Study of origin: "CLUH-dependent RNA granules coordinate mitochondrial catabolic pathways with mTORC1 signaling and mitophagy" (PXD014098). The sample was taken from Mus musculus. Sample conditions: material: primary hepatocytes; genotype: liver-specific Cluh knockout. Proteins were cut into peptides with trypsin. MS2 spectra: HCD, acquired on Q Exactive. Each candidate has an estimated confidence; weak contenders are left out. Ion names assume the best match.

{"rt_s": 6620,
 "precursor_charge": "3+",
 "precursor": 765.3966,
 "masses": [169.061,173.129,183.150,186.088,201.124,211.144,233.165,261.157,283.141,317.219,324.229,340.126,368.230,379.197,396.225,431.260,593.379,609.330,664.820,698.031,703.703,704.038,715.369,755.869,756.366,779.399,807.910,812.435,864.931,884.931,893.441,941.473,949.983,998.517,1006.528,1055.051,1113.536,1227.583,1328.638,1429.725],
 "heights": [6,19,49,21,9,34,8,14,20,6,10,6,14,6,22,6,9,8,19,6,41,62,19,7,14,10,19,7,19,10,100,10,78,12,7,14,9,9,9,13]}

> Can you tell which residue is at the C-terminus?
Lysine, K.

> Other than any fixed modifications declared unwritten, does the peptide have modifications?
No modification to report.

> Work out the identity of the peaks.
ion	m/z
y2 +NK	261.157
y4 +GL	431.260
y11^2+	609.330
y13 +PD	1429.725
y13^2+	715.369
y15^2+ +GA	779.399
y16^2+ +G	807.910
y17^2+ +N	864.931
y18^2+ +G	893.441
y19^2+ +I	949.983
y20^2+ +I	1006.528
y21^2+ +P	1055.051
y21^3+	703.703
b2 +AN	186.088
b3 +P	283.141
b4 +I	396.225
y18-17^2+	884.931
y19-17^2+	941.473
b2-17	169.061
b4-17	379.197
a4	368.230
internal-PI-28	183.150
internal-PI	211.144
internal-PII	324.229
y21^3+ M+1	704.038

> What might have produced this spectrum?
ANPIIGNGGAPDTTARDELGLNK
Assignment confidence: 0.99